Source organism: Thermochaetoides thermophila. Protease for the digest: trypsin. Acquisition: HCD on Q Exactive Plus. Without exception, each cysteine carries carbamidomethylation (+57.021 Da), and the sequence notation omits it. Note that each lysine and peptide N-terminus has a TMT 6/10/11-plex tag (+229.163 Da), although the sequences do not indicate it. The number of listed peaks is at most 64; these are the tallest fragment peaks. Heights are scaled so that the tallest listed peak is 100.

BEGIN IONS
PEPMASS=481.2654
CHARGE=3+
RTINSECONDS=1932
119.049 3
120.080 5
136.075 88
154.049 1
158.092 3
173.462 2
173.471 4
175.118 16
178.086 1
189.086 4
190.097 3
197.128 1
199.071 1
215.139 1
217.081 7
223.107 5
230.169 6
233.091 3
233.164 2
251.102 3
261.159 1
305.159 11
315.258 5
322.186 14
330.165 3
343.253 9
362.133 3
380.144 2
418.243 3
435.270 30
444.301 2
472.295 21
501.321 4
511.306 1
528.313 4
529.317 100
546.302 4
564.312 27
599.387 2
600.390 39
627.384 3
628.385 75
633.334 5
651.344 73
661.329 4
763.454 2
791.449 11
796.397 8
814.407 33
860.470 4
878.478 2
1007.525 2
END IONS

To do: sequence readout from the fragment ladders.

The precursor appears at m/z 481.2654 with charge 3+; its neutral mass is 1440.774 Da.

For the y series, read from the C-terminus and start from water plus a proton (19.018):
y1 175.118: +156.100 = R
y2 322.186: +147.068 = F
y3 435.270: +113.084 = L/I
y4 564.312: +129.042 = E
y5 651.344: +87.032 = S
y6 814.407: +163.063 = Y
MH+ - last y ion: 627.37 = a gap that this step does not resolve

For the b series, read from the N-terminus and start from a proton (1.007):
b1 343.253: +342.246 = L/I with the terminal +229.16
b2 472.295: +129.042 = E
b3 529.317: +57.022 = G
b4 628.385: +99.068 = V
b5 791.449: +163.064 = Y
b6 878.478: +87.029 = S
b7 1007.525: +129.047 = E
Gap from the last b ion to MH+ - H2O: 416.25 = a gap that this step does not resolve

For the matched peptide, LEGVYSEIFR, the calculated mass is 1440.782 Da. The steps do not tell L from I, so the letters chosen there are not shown by the ladders.

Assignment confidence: 0.99
Explained peaks:
mz,ion
175.118,y(1)
322.186,y(2)
435.270,y(3)
564.312,y(4)
651.344,y(5)
814.407,y(6)
343.253,b(1)
472.295,b(2)
529.317,b(3)
628.385,b(4)
791.449,b(5)
878.478,b(6)
1007.525,b(7)
158.092,y(1)-NH3
305.159,y(2)-NH3
418.243,y(3)-NH3
546.302,y(4)-H2O
633.334,y(5)-H2O
796.397,y(6)-H2O
511.306,b(3)-H2O
860.470,b(6)-H2O
315.258,a(1)
444.301,a(2)
501.321,a(3)
600.390,a(4)
763.454,a(5)
189.086,int. SE-CO
199.071,int. SE-H2O
217.081,int. SE
223.107,int. YS-CO
233.091,int. YS-H2O
233.164,int. IF-CO
251.102,int. YS
261.159,int. IF
330.165,int. SEI
362.133,int. YSE-H2O
380.144,int. YSE
120.080,imm. F
136.075,imm. Y
230.169,cleaved tag